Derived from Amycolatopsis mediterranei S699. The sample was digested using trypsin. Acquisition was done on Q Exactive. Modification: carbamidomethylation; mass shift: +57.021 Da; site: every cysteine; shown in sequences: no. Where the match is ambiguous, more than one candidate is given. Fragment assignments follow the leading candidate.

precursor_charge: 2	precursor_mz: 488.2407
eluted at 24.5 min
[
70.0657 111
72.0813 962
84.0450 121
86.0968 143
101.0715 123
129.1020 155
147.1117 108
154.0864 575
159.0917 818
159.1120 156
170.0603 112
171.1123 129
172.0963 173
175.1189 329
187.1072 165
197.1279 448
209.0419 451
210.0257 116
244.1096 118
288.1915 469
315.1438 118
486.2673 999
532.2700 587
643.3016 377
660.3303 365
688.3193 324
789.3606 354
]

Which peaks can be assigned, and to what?
486.2673 y4, 72.0813 imm V, 789.3606 y7, 175.1189 y1, 688.3193 y6, 187.1072 b2, 159.1120 a2, 70.0657 imm P

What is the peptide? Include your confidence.
VSTSDPVDR (confidence 0.98)

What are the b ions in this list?
b2.

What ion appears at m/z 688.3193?
The m/z 688.3193 peak is y6, meaning the last 6 residues (SDPVDR), charge 1+.